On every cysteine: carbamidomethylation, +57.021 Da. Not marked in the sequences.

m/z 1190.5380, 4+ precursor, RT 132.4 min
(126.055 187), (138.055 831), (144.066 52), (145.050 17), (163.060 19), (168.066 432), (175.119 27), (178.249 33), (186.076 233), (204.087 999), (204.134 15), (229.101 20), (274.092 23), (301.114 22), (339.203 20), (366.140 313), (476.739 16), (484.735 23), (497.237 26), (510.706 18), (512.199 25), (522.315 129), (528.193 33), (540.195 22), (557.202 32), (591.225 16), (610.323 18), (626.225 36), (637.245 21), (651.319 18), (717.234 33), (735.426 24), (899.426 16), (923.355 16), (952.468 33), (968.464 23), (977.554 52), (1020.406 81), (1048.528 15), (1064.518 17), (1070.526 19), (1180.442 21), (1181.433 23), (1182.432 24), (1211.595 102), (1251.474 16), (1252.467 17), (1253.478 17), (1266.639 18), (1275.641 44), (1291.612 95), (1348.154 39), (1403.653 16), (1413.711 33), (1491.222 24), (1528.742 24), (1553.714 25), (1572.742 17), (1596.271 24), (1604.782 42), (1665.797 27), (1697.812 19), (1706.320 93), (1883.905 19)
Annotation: 175.119 -> y1 +R, 522.315 -> y4 +PHL, 735.426 -> y6 +NV, 977.554 -> y8 +LE, 1266.639 -> y11 +SSD, 1413.711 -> y12 +F, 1528.742 -> y13 +D, 1665.797 -> y14 +H, 1883.905 -> y16 +AF, 1048.528 -> y18²⁺ +LV, 1211.595 -> y21²⁺ +PND, 1291.612 -> y22²⁺ +C, 1348.154 -> y23²⁺ +I, 1491.222 -> y26²⁺ +GTQ, 497.237 -> b5-NH3, 610.323 -> b6-NH3, 138.055 -> oxonium HexNAc fragment, 144.066 -> oxonium HexNAc fragment, 168.066 -> oxonium HexNAc-2H2O, 186.076 -> oxonium HexNAc-H2O, 204.087 -> oxonium HexNAc, 366.140 -> oxonium HexHexNAc, 512.199 -> oxonium HexHexNAcFuc, 528.193 -> oxonium Hex2HexNAc, 1604.782 -> Y0²⁺, 1706.320 -> Y1²⁺
Best candidate: INGTQICPNDLVAFHDFSSDLENVPHLR, glycosylated (about 1550 Da of glycan, composition uncertain), taking the precursor as the M+1 isotope peak (very likely, 90%)
Precursor neutral mass: 4758.123 Da

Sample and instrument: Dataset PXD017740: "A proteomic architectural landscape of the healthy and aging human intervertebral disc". Source organism: Homo sapiens. Conditions of this sample: material: intervertebral disc; extract: 4M guanidine hydrochloride extract, tryptic peptides; fraction: high pH reversed-phase fraction 2. The proteins had been digested by trypsin. Which instrument and fragmentation? Orbitrap Fusion Lumos and HCD.